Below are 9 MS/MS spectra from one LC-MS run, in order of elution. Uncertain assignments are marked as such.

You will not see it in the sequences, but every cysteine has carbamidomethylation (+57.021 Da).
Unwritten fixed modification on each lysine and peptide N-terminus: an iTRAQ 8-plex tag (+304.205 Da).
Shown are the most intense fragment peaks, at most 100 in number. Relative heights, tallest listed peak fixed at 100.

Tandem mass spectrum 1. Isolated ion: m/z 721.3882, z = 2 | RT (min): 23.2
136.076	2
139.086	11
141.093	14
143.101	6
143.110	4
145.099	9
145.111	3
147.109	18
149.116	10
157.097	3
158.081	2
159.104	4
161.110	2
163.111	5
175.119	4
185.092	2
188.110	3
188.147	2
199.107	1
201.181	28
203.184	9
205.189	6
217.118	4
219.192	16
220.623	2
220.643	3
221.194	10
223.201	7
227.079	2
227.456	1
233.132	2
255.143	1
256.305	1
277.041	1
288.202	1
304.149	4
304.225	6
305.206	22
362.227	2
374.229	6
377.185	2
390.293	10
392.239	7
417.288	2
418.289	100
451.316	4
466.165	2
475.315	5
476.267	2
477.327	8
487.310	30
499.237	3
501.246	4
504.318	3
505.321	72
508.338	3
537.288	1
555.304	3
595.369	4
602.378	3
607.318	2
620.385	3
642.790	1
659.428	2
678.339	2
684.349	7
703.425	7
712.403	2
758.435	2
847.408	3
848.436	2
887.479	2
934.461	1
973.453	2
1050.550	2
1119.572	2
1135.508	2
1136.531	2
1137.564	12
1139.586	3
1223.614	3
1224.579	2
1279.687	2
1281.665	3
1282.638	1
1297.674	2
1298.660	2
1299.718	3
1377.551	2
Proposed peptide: SYEYSGK
Probability correct: 0.85
Backbone bonds with an ion: 6 of 6
Source protein: Peptidase M3A/M3B catalytic domain-containing protein (C7M84_019277, A0A3R7PE80)
Peak assignments: y1 at 451.316 | y2 at 508.338 | y3 at 595.369 | y4 at 758.435 | y5 at 887.479 | y6 at 1050.550 | b1 at 392.239 | b2 at 555.304 | b3 at 684.349 | b4 at 847.408 | b5 at 934.461 | b2-18 at 537.288 | b6-18 at 973.453 | imm Y at 136.076

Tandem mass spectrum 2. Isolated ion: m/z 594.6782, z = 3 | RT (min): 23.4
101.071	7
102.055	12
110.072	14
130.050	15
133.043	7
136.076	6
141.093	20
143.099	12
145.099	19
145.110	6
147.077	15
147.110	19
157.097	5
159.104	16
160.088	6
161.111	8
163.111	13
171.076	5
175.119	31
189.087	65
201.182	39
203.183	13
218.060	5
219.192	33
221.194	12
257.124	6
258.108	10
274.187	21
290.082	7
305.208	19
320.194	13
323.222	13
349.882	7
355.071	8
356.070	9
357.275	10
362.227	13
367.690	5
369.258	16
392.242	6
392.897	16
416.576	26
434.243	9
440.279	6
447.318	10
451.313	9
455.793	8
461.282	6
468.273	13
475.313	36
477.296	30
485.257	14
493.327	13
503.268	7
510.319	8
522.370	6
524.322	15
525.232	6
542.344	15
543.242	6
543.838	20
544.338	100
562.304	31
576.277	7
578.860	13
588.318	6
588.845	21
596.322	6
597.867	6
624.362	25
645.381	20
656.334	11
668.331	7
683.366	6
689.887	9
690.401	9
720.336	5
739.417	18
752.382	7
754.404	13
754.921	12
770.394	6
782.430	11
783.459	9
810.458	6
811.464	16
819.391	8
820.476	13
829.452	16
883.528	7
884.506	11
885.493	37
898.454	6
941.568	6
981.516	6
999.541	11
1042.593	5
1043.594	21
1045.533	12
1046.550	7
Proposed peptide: KTDLQANEVR
Probability correct: 0.45
Peak assignments: y1 at 175.119 | y2 at 274.187 | y5 at 588.318 | y7 at 829.452 | y9 at 1045.533 | b1(2+) at 369.258 | b3(2+) at 477.296 | b5(2+) at 597.867 | b7(2+) at 690.401 | b8(2+) at 754.921 | imm Q at 101.071 | imm E at 102.055

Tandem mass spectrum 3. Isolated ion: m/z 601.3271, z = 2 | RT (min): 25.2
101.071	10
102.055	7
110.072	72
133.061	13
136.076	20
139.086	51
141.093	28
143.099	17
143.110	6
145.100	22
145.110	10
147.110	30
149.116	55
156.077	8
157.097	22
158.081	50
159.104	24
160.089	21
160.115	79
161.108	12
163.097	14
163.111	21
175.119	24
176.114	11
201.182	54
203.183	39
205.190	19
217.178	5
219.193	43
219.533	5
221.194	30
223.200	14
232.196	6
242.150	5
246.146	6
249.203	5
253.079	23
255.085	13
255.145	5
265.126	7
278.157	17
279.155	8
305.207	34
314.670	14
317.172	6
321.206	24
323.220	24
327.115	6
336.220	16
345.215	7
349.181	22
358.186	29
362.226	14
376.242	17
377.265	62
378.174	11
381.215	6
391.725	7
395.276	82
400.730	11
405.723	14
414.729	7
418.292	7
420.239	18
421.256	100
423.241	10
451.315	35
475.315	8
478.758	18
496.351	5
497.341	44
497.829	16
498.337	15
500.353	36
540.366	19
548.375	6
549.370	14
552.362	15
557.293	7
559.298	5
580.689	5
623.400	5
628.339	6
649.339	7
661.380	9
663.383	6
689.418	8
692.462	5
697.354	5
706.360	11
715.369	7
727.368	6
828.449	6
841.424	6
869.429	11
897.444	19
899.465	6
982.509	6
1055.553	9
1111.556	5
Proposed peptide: DHASIQIN
Probability correct: 0.75
Peak assignments: y1 at 133.061 | y2 at 246.146 | b1 at 420.239 | b2 at 557.293 | b3 at 628.339 | b4 at 715.369 | b4(2+) at 358.186 | b5 at 828.449 | b5(2+) at 414.729 | b6(2+) at 478.758 | b4-18 at 697.354 | b4-18(2+) at 349.181 | b5-18(2+) at 405.723 | imm Q at 101.071 | imm H at 110.072

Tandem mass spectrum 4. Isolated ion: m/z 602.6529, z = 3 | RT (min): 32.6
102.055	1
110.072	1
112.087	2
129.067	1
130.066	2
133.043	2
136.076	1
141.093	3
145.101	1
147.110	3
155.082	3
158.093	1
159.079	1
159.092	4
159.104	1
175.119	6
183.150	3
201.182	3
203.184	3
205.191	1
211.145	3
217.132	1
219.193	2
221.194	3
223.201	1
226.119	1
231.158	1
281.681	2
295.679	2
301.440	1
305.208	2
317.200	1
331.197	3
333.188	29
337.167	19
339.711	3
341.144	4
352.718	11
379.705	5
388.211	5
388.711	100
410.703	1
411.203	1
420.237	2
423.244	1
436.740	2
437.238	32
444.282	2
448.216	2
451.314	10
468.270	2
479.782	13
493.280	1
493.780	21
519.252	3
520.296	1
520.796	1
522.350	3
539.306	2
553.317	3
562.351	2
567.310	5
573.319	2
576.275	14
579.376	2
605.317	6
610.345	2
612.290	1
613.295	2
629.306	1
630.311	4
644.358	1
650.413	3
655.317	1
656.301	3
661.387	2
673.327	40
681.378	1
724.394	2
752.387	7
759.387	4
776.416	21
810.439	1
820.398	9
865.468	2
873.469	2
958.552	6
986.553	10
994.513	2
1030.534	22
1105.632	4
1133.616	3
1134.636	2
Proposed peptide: READPLFPGADGTR
Probability correct: 0.99
Backbone bonds with an ion: 12 of 13
Source protein: Variable lymphocyte receptor C (C7M84_002343, A0A423TR60)
Peak assignments: y1 at 175.119 | y3 at 333.188 | y4 at 448.216 | y5 at 519.252 | y6 at 576.275 | y7 at 673.327 | y7(2+) at 337.167 | y8 at 820.398 | y8(2+) at 410.703 | y10 at 1030.534 | b1(2+) at 231.158 | b2(2+) at 295.679 | b3 at 661.387 | b3(2+) at 331.197 | b4 at 776.416 | b4(2+) at 388.711 | b5 at 873.469 | b5(2+) at 437.238 | b6 at 986.553 | b6(2+) at 493.780 | b7 at 1133.616 | b7(2+) at 567.310 | b9(2+) at 644.358 | y1-17 at 158.093 | y7-18 at 655.317 | y7-17 at 656.301 | b2-17 at 573.319 | b4-17 at 759.387 | b4-18(2+) at 379.705 | a2 at 562.351 | a6 at 958.552 | a7 at 1105.632 | GA internal at 129.067 | PG internal at 155.082 | PL-28 internal at 183.150 | PL internal at 211.145 | PGA internal at 226.119 | PGAD internal at 341.144 | imm E at 102.055 | imm R-17 at 112.087

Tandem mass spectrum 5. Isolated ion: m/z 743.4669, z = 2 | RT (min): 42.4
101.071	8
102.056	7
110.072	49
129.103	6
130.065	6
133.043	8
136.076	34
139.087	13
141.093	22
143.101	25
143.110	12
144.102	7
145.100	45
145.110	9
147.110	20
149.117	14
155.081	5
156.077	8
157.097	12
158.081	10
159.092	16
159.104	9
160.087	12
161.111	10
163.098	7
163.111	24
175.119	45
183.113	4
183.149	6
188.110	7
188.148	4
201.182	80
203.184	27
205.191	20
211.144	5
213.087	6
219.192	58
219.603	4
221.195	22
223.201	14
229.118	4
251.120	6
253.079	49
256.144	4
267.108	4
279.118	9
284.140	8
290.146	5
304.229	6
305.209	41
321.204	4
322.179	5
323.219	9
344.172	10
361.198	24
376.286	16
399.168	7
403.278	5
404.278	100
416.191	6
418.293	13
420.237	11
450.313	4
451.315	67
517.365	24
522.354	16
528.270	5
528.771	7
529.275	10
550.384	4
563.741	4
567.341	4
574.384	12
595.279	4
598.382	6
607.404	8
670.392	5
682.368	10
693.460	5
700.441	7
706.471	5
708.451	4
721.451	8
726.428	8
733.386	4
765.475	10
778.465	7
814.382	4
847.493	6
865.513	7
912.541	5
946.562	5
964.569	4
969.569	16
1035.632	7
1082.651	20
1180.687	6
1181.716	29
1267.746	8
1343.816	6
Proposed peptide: VLGFGSVAK
Probability correct: 0.99
Backbone bonds with an ion: 8 of 8
Source protein: FreD (C7M84_019614, A0A423SEB7)
Peak assignments: y1 at 451.315 | y2 at 522.354 | y4 at 708.451 | y5 at 765.475 | y6 at 912.541 | y7 at 969.569 | y8 at 1082.651 | b1 at 404.278 | b2 at 517.365 | b3 at 574.384 | b4 at 721.451 | b5 at 778.465 | b6 at 865.513 | b7 at 964.569 | b6-18 at 847.493 | b7-18 at 946.562 | a1 at 376.286 | a4 at 693.460 | whole tag at 305.209

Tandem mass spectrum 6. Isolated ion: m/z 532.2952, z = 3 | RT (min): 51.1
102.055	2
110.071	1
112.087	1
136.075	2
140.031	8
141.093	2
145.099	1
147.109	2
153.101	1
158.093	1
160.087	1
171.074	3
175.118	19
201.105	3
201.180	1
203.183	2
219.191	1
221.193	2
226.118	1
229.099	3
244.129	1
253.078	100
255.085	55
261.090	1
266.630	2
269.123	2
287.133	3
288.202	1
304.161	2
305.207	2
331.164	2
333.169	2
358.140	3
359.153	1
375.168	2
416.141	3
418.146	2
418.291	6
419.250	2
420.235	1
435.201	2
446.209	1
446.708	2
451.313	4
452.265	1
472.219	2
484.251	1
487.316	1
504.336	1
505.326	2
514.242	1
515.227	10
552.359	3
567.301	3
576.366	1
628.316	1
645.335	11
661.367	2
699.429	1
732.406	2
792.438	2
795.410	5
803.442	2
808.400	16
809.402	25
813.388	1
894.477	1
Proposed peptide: LSASEAAEMILR
Probability correct: 0.90
Backbone bonds with an ion: 8 of 11
Peak assignments: y1 at 175.118 | y2 at 288.202 | y5 at 661.367 | y6 at 732.406 | y7 at 803.442 | b1 at 418.291 | b2 at 505.326 | b3 at 576.366 | b5 at 792.438 | y1-17 at 158.093 | b2-18 at 487.316 | imm E at 102.055 | imm R-17 at 112.087

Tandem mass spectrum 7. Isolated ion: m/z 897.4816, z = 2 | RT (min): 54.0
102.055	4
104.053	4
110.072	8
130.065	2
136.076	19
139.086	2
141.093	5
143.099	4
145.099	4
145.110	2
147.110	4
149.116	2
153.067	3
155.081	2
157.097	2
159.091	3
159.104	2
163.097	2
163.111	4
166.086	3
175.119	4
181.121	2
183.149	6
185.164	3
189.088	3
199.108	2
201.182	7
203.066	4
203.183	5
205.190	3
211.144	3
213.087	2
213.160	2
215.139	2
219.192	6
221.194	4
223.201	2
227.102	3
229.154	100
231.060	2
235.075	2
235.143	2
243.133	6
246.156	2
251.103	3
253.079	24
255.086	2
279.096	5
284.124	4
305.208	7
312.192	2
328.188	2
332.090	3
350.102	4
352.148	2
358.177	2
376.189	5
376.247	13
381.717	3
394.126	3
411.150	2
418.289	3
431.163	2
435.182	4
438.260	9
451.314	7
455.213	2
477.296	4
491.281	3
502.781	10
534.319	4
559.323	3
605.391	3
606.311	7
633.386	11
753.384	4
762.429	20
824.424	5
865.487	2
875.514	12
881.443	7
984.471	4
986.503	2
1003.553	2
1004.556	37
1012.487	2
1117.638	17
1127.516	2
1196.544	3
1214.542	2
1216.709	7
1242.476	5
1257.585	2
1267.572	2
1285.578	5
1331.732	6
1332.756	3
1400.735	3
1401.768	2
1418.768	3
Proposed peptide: ATGVELELVDSM(+15.99)PL
Probability correct: 0.99
Backbone bonds with an ion: 12 of 13
Source protein: Eukaryotic peptide chain release factor subunit 1 (C7M84_018031, A0A3R7MKF3)
Peak assignments: y2 at 229.154 | y3 at 376.189 | b1 at 376.247 | b2 at 477.296 | b3 at 534.319 | b4 at 633.386 | b5 at 762.429 | b6 at 875.514 | b7 at 1004.556 | b8 at 1117.638 | b9 at 1216.709 | b10 at 1331.732 | b11 at 1418.768 | y2-18 at 211.144 | y3-64 at 312.192 | y3-18 at 358.177 | a4 at 605.391 | GV internal at 157.097 | LV-28 internal at 185.164 | DS internal at 203.066 | LV internal at 213.160 | EL-28 internal at 215.139 | SM(+15.99) internal at 235.075 | EL internal at 243.133 | LVD internal at 328.188 | DSM(+15.99)-18 internal at 332.090 | DSM(+15.99) internal at 350.102 | imm E at 102.055 | imm M at 104.053

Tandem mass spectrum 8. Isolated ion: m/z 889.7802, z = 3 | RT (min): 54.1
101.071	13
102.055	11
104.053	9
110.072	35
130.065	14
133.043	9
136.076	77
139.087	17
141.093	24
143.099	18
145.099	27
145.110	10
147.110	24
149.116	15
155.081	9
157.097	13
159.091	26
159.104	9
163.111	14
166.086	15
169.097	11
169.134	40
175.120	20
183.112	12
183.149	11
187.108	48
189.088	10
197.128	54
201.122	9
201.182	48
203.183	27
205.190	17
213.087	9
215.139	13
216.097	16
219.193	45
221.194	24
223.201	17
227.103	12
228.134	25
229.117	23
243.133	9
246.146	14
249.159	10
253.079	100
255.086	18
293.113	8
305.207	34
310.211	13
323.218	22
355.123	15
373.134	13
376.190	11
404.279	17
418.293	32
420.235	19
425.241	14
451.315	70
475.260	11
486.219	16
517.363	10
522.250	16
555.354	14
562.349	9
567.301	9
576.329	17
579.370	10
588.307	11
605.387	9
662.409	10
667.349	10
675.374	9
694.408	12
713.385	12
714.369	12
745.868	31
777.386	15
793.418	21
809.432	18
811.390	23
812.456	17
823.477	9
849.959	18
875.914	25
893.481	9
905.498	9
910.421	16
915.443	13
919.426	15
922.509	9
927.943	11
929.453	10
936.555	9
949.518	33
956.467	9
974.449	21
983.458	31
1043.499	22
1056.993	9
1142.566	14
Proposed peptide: GVDHVHPEWEMESQFPVINL
Probability correct: 0.98
Backbone bonds with an ion: 12 of 19
Source protein: glutamyl aminopeptidase (C7M84_011596, A0A3R7NYB6)
Peak assignments: y2 at 246.146 | y5 at 555.354 | b3 at 576.329 | b4 at 713.385 | b5 at 812.456 | b6 at 949.518 | b6(2+) at 475.260 | b8(2+) at 588.307 | b10(2+) at 745.868 | b11(2+) at 811.390 | b12(2+) at 875.914 | b13(2+) at 919.426 | b14(2+) at 983.458 | b15(2+) at 1056.993 | y2-18 at 228.134 | y2-17 at 229.117 | b13-18(2+) at 910.421 | b14-18(2+) at 974.449 | PVI internal at 310.211 | imm Q at 101.071 | imm E at 102.055 | imm M at 104.053 | imm H at 110.072 | imm W at 159.091

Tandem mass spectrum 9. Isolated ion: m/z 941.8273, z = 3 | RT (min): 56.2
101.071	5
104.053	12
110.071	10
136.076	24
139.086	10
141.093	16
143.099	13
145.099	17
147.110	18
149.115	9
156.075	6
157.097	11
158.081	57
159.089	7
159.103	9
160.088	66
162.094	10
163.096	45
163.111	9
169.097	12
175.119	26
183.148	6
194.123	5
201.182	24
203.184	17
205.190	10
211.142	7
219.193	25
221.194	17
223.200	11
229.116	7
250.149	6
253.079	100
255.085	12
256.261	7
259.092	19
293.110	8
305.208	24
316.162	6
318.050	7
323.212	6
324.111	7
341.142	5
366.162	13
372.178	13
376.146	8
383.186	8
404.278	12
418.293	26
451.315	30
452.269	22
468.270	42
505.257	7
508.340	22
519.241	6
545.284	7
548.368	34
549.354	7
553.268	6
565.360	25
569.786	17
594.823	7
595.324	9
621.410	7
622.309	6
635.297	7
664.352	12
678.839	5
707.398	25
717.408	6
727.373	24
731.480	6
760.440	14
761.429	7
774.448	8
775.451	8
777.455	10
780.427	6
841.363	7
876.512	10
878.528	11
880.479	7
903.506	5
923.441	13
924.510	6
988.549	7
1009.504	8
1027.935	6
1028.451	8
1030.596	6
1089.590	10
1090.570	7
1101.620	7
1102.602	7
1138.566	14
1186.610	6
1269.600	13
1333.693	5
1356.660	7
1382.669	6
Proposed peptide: VQGQYEEMLLAACEQFLGK via the M+1 peak
Probability correct: 0.85
Backbone bonds with an ion: 11 of 18
Source protein: Flotillin-1 (C7M84_011035, A0A3R7PLU5)
Peak assignments: y1 at 451.315 | y2 at 508.340 | y3 at 621.410 | y9(2+) at 664.352 | b1 at 404.278 | b4 at 717.408 | b5 at 880.479 | b6 at 1009.504 | b7 at 1138.566 | b8 at 1269.600 | b9 at 1382.669 | imm Q at 101.071 | imm M at 104.053 | imm Y at 136.076 | whole tag at 305.208

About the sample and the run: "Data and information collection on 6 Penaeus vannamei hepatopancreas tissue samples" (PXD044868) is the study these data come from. This one is from Penaeus vannamei. Sample conditions: material: hepatopancreas; treatment: white spot syndrome virus infection; time: 12 h post infection. Digested with trypsin. Instrument: Q Exactive HF.